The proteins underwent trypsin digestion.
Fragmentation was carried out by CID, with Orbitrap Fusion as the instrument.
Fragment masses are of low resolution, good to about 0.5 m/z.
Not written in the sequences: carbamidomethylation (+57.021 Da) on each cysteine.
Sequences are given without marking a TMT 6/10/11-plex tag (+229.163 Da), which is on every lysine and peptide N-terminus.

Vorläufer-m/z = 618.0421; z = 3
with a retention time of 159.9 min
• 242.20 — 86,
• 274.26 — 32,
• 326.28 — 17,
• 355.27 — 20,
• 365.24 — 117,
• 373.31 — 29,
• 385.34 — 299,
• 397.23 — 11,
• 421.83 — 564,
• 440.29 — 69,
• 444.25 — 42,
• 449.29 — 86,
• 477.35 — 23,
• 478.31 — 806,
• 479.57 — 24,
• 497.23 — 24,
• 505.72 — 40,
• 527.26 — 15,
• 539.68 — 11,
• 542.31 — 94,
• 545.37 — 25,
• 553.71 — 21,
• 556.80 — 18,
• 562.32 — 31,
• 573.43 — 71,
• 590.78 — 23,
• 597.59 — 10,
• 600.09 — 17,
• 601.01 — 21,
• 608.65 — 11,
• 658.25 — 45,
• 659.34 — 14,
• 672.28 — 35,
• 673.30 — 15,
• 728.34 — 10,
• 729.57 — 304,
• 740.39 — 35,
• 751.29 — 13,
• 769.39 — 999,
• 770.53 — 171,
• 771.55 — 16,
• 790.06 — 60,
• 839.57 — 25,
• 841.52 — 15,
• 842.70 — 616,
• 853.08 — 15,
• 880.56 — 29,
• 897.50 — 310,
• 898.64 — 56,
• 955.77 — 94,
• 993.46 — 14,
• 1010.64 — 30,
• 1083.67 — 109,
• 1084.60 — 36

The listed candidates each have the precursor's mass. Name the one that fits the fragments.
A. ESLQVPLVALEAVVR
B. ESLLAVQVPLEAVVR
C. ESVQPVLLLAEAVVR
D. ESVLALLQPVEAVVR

Choice D (ESVLALLQPVEAVVR). Count the b and y ions that match: 4 for A, 9 for B, 9 for C and 19 for D.

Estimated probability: 99%
Fragment assignments:
274.26 y2
373.31 y3
444.25 y4
573.43 y5
672.28 y6
769.39 y7
385.34 y7^2
897.50 y8
449.29 y8^2
1010.64 y9
505.72 y9^2
562.32 y10^2
545.37 b3
658.25 b4
729.57 b5
365.24 b5^2
842.70 b6
421.83 b6^2
955.77 b7
478.31 b7^2
1083.67 b8
542.31 b8^2
590.78 b9^2
740.39 b12^2
790.06 b13^2
839.57 b14^2
355.27 y3-H2O
880.56 y8-NH3
440.29 y8-H2O^2
659.34 b4+i
673.30 y6+i
770.53 y7+i
898.64 y8+i
1084.60 b8+i